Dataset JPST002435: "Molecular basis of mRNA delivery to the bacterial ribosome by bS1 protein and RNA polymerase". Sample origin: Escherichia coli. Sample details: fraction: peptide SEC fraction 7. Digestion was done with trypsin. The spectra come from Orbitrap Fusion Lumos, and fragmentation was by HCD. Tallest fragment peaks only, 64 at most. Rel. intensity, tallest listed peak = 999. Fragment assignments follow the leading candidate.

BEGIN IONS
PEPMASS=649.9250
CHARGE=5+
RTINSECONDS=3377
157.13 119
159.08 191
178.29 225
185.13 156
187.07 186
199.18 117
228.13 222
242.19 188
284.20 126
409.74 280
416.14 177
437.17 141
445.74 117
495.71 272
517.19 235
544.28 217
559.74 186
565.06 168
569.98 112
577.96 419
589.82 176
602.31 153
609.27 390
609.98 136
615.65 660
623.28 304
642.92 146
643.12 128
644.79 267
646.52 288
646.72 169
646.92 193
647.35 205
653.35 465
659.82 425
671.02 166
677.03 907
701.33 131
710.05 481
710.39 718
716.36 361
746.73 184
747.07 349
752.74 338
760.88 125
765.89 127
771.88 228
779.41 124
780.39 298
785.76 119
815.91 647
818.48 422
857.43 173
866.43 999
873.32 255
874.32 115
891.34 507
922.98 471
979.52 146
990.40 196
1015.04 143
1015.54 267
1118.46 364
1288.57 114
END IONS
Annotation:
157.13: AL-CO internal
159.08: a2
185.13: AL internal
187.07: b2
228.13: VQ internal
284.20: VAL internal
416.14: b4
517.19: b5
544.28: y14+++
577.96: y15+++
602.31: y10++
615.65: y16+++
646.52: precursor-NH3^5
646.72: precursor-NH3^5 isotope
646.92: precursor-NH3^5 2nd isotope
653.35: y17+++
659.82: y11++
677.03: y18+++
710.05: y19+++
710.39: y19+++ isotope
716.36: y12++
752.74: y20+++
771.88: y13-NH3++
780.39: y13++
785.76: y21+++
815.91: y14++
857.43: y15-H2O++
866.43: y15++
873.32: b9-H2O
874.32: b9-NH3
891.34: b9
922.98: y16++
979.52: y17++
990.40: b10
1015.04: y18++
1015.54: y18++ isotope
1118.46: b11
1288.57: b13
What it could be:
- DANDTGSTEVQVALLTAQIN(+0.98)HLQGHFAEHK [good, 90%]
Chemical formula: C139H217N41O49; Theoretical neutral mass: 3244.5749 Da; Matched intensity: 70%; Backbone bonds with an ion: 15 of 29; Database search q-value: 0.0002; Protein: Small ribosomal subunit protein uS15 (rpsO, Q8X9M2); Location: 18-47; Precursor neutral mass: 3244.589 Da; Order taken from the database: D1-A2, N3-D4, G6-E9, H21-K30